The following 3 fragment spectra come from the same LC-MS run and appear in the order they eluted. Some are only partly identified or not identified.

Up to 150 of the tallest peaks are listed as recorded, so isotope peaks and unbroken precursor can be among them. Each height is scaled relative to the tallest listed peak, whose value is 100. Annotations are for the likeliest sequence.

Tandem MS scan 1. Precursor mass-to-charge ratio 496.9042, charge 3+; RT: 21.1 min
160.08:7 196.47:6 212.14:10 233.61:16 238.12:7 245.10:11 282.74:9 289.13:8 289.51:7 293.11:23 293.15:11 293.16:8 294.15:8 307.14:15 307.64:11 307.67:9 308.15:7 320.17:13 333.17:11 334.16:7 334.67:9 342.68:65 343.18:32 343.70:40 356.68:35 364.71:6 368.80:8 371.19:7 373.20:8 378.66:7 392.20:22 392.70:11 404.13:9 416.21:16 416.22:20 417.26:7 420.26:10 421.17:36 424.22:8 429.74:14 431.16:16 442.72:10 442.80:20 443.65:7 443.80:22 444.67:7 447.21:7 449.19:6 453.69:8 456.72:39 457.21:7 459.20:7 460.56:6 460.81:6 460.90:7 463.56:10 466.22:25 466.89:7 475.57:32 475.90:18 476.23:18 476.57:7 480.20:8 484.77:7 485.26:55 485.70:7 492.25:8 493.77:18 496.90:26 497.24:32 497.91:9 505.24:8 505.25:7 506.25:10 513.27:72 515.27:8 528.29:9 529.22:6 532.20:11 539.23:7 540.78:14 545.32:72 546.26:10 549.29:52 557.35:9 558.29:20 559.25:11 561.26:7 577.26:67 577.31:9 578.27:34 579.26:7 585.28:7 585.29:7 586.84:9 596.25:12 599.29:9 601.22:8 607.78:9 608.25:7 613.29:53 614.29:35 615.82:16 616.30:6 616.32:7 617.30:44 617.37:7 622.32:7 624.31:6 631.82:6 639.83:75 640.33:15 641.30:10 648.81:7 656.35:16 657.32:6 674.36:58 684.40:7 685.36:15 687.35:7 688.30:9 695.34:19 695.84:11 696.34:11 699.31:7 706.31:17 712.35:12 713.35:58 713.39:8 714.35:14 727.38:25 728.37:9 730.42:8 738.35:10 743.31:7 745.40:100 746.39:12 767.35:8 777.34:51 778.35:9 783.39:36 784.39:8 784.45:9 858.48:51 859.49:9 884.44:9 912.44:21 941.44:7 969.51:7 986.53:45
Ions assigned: none
Peptide: unknown

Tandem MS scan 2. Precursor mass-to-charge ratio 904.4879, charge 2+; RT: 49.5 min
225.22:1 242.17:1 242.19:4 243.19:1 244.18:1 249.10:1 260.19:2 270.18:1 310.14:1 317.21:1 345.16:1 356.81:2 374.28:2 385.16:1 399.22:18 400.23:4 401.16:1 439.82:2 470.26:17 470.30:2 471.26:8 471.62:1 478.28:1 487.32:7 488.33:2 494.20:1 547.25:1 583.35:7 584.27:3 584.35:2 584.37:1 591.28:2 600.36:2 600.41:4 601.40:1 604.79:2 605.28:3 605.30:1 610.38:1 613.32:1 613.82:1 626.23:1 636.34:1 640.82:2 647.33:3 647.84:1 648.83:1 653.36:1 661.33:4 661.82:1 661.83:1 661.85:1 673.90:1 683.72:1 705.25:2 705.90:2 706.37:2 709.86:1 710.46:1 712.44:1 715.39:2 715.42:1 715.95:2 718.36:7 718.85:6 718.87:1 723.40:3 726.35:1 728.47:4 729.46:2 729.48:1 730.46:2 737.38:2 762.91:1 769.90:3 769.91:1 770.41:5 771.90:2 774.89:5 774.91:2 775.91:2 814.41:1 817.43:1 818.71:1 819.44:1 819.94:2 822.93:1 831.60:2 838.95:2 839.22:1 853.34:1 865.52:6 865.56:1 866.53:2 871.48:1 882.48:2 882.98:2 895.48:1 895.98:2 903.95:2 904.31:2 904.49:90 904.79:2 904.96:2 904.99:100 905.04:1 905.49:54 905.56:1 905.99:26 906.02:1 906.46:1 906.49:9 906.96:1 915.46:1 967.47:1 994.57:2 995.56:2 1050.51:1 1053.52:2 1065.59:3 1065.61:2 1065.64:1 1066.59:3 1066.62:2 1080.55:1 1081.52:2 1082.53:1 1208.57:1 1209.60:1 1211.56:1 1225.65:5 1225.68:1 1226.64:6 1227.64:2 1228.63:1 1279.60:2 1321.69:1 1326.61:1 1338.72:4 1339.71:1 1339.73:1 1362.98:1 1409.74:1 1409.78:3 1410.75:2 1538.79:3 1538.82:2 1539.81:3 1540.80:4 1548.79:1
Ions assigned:
y2 +IK	260.19
y4 +NL	487.32
y5 +I	600.41
y6 +Q	728.47
y7 +H	865.52
y8 +E	994.57
y9 +A	1065.61
y10 +C(+57.02)	1225.65
y10^2+	613.32
y11 +L	1338.72
y12 +A	1409.74
y13 +E	1538.79
y13^2+	769.90
y14^2+ +V	819.44
b2 +(+57.02)-LV	270.18
b3 +E	399.22
b4 +A	470.26
b5 +L	583.35
b7 +C(+57.02)A	814.41
b10 +EHQ	1208.57
b10^2+	604.79
b11^2+ +I	661.33
b12^2+ +N	718.36
b13 +L	1548.79
b13^2+	774.89
y4-NH3	470.30
y11-NH3	1321.69
b14-NH3^2+	822.93
a2	242.19
parent-H2O^2+	895.48
parent-NH3^2+	895.98
parent^2+	904.49
int. ALC(+57.02)	345.16
a2 isotope	243.19
b3 isotope	400.23
b4 isotope	471.26
y4 isotope	488.33
b5 isotope	584.35
y10^2+ isotope	613.82
b11^2+ isotope	661.83
parent^2+ isotope	904.99
parent^2+ 2nd isotope	905.49
parent^2+ 3rd isotope	905.99
y11 isotope	1339.73
y12 isotope	1410.75
Peptide: (+57.02)-LVEALC(+57.02)AEHQINLIK, probability 0.90
Modified residues: carbamidomethylation on the N-terminus and carbamidomethylation on C6
Elemental formula: C79H134N22O24S
Calculated mass: 1806.9662 Da
Bonds covered: 13 of 14
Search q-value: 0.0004

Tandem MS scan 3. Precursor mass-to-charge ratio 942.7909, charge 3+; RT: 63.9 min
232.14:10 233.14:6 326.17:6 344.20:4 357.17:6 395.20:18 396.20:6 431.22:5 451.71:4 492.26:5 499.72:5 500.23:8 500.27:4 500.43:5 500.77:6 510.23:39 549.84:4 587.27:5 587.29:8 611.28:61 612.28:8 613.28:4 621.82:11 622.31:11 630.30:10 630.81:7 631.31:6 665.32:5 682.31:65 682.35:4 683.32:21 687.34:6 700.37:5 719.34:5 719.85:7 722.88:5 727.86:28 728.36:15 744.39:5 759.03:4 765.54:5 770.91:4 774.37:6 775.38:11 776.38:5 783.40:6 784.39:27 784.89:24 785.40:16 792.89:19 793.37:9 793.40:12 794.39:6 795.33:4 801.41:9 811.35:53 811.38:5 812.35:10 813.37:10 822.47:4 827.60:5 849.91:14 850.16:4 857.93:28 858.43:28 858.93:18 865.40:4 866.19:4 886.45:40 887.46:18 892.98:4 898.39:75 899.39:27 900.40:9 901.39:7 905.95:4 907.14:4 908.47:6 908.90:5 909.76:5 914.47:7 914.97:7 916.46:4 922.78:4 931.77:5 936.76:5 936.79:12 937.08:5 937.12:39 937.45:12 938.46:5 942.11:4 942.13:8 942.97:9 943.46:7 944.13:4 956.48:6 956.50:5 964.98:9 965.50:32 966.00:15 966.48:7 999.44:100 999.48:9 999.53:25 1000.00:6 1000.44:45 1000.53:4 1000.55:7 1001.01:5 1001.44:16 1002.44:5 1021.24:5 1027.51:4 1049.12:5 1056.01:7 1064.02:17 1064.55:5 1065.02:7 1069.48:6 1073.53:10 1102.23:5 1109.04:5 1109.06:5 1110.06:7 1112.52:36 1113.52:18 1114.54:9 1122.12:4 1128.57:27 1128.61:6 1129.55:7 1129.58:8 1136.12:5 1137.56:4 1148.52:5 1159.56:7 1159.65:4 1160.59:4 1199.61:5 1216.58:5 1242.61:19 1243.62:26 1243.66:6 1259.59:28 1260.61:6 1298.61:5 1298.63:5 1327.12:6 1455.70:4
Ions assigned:
y2 +GR	232.14
y3 +Y	395.20
y4 +D	510.23
y5 +T	611.28
y6 +A	682.31
y7 +E	811.35
y8 +S	898.39
y9 +T	999.44
y9^2+	500.23
y10 +L	1112.52
y11 +F	1259.59
y11^2+	630.30
y14^2+ +PDL	792.89
y15^2+ +N	849.91
y18^2+ +ILE	1027.51
b5	587.29
b7 +E(+57.02)I	886.45
b8 +L	999.53
b8^2+	500.27
b9 +E	1128.57
b10 +N	1242.61
b10^2+	621.82
b12^2+ +PD	727.86
b13^2+ +L	784.39
b14^2+ +F	857.93
b15^2+ +L	914.47
b16^2+ +T	964.98
b21^2+	1216.58
b12-NH3^2+	719.34
b13-H2O^2+	775.38
b15-NH3^2+	905.95
b16-NH3^2+	956.48
b17-NH3^2+	1000.00
b18-H2O^2+	1064.02
parent-H2O^3+	936.79
parent-NH3^3+	937.12
int. PDL	326.17
y3 isotope	396.20
y5 isotope	612.28
y5 2nd isotope	613.28
y6 isotope	683.32
b12-NH3^2+ isotope	719.85
b12^2+ isotope	728.36
b13^2+ isotope	784.89
b13^2+ 2nd isotope	785.40
y7 isotope	812.35
b14^2+ isotope	858.43
b14^2+ 2nd isotope	858.93
b7 isotope	887.46
y8 isotope	899.39
y8 2nd isotope	900.40
b15^2+ isotope	914.97
parent-NH3^3+ isotope	937.45
b8 isotope	1000.53
y10 isotope	1113.52
b9 isotope	1129.58
b10 isotope	1243.62
Peptide: KLSEEE(+57.02)ILENPDLFLTSEATDYGR, probability 0.30 / KLSE(+57.02)EEILENPDLFLTSEATDYGR, probability 0.15 / KLSEE(+57.02)EILENPDLFLTSEATDYGR, probability 0.15 / K(+57.02)LSEEEILENPDLFLTSEATDYGR, probability 0.10 / none of these, probability 0.30

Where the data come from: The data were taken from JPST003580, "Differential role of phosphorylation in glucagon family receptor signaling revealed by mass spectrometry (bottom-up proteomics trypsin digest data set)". Material from Homo sapiens was analysed. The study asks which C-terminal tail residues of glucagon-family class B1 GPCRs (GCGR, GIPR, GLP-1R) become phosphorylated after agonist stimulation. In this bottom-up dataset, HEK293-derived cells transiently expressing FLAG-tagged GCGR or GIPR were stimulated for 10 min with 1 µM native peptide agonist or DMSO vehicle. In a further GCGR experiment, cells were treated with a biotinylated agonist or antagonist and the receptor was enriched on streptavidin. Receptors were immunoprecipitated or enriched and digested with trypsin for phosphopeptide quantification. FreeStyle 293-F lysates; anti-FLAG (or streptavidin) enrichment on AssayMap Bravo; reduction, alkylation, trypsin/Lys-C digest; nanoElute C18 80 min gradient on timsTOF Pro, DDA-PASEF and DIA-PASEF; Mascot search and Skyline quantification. For digestion, trypsin was used.